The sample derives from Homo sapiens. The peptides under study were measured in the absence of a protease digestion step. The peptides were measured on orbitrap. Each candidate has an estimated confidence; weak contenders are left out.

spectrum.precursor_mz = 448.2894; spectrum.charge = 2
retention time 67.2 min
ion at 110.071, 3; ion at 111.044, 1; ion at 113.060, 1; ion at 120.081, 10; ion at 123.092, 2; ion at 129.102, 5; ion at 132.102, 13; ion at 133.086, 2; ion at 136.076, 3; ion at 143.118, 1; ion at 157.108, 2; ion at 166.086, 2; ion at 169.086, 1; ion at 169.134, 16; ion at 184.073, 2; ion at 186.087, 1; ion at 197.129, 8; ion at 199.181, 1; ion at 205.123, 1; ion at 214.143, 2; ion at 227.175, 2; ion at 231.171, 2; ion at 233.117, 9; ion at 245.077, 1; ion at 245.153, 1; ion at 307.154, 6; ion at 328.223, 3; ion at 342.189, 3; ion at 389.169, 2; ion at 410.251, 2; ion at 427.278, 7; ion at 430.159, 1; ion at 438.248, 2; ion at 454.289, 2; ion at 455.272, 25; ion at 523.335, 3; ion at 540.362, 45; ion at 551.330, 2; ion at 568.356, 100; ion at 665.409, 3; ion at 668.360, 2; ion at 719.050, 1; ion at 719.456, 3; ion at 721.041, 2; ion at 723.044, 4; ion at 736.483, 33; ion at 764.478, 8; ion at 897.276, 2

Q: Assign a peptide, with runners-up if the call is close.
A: RQGLLPVL
Confidence: confident, 98%

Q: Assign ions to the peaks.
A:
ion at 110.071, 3 unassigned; ion at 111.044, 1 unassigned; ion at 113.060, 1 unassigned; ion at 120.081, 10 unassigned; ion at 123.092, 2 unassigned; ion at 129.102, 5 unassigned; ion at 132.102, 13 y1; ion at 133.086, 2 unassigned; ion at 136.076, 3 unassigned; ion at 143.118, 1 unassigned; ion at 157.108, 2 unassigned; ion at 166.086, 2 unassigned; ion at 169.086, 1 unassigned; ion at 169.134, 16 int. PV-CO; ion at 184.073, 2 unassigned; ion at 186.087, 1 int. QG; ion at 197.129, 8 int. PV; ion at 199.181, 1 int. LL-CO; ion at 205.123, 1 unassigned; ion at 214.143, 2 unassigned; ion at 227.175, 2 int. LL; ion at 231.171, 2 y2; ion at 233.117, 9 unassigned; ion at 245.077, 1 unassigned; ion at 245.153, 1 unassigned; ion at 307.154, 6 unassigned; ion at 328.223, 3 y3; ion at 342.189, 3 b3; ion at 389.169, 2 unassigned; ion at 410.251, 2 unassigned; ion at 427.278, 7 a4; ion at 430.159, 1 unassigned; ion at 438.248, 2 b4-NH3; ion at 454.289, 2 unassigned; ion at 455.272, 25 b4; ion at 523.335, 3 unassigned; ion at 540.362, 45 a5; ion at 551.330, 2 b5-NH3; ion at 568.356, 100 b5; ion at 665.409, 3 b6; ion at 668.360, 2 unassigned; ion at 719.050, 1 unassigned; ion at 719.456, 3 unassigned; ion at 721.041, 2 unassigned; ion at 723.044, 4 unassigned; ion at 736.483, 33 a7; ion at 764.478, 8 b7; ion at 897.276, 2 unassigned

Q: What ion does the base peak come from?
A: m/z 568.356 is assigned as b5, that is, the first 5 residues (RQGLL), charge 1+.